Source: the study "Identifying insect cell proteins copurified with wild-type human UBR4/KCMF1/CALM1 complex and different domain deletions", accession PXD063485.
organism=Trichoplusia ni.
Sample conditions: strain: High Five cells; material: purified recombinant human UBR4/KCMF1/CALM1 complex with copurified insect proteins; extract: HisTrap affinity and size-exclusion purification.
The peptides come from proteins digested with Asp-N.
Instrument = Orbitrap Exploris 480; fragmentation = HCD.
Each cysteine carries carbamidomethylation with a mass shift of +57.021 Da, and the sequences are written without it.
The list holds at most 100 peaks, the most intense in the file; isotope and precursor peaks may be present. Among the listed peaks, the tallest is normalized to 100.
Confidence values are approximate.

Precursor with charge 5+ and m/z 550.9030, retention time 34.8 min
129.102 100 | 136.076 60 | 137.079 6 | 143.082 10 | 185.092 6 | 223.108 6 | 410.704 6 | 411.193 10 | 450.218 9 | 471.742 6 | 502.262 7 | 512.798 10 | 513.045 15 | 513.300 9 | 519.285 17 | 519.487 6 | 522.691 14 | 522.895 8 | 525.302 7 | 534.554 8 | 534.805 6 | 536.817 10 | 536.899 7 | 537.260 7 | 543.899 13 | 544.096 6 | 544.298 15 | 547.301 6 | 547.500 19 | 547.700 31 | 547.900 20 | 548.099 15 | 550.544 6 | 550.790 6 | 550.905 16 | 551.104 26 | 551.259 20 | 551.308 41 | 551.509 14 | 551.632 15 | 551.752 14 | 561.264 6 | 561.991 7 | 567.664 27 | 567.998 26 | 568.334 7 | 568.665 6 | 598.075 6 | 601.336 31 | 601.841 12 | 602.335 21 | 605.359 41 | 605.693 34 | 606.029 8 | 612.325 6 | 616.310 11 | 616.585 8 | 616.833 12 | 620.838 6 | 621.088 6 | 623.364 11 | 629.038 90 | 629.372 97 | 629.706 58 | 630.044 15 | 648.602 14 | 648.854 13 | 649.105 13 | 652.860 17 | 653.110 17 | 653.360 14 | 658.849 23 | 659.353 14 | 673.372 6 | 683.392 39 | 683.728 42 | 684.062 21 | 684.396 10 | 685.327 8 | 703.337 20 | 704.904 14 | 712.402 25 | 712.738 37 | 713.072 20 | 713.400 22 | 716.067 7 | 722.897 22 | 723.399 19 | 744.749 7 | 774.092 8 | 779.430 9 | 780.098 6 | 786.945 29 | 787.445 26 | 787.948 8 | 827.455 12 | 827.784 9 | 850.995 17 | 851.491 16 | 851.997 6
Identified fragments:
629.37: y16 3+ M+1
629.04: y16 3+
136.08: imm(Y)
629.71: y16 3+ M+2
683.73: y17 3+ M+1
551.31: precursor 5+ M+2
605.36: y15 3+
683.39: y17 3+
712.74: y18 3+ M+1
605.69: y15 3+ M+1
547.70: precursor-NH3 5+ M+1
601.34: y10 2+
786.95: y13 2+
567.66: y14 3+
551.10: precursor 5+ M+1
568.00: y14 3+ M+1
787.45: y13 2+ M+1
712.40: y18 3+
658.85: y11 2+
722.90: y12 2+
684.06: y17 3+ M+2
713.07: y18 3+ M+2
703.34: b8
547.90: precursor-NH3 5+ M+2
723.40: y12 2+ M+1
547.50: precursor-NH3 5+
851.00: y14 2+
550.91: precursor 5+
851.49: y14 2+ M+1
548.10: precursor-NH3 5+ M+3
630.04: y16 3+ M+3
551.51: precursor 5+ M+3
659.35: y11 2+ M+1
601.84: y10 2+ M+1
616.31: b7
536.82: y9 2+
143.08: b2
684.40: y17 3+ M+3
779.43: y20 3+
685.33: b8-H2O
787.95: y13 2+ M+2
606.03: y15 3+ M+2
502.26: b6
568.33: y14 3+ M+2
852.00: y14 2+ M+2
137.08: imm(Y) M+1
547.30: precursor-H2O 5+
568.67: y14 3+ M+3
Possible sequences:
1. AAKGSSNSYAIKKKDELERVAKSNR - 0.99
Formula: C116H200N38O39 | Calculated monoisotopic mass: 2749.4835 Da | Precursor error: -1.8 ppm | Source protein: Ribosomal protein S5 (LOC113492600, Q4VM05) | Species: Trichoplusia ni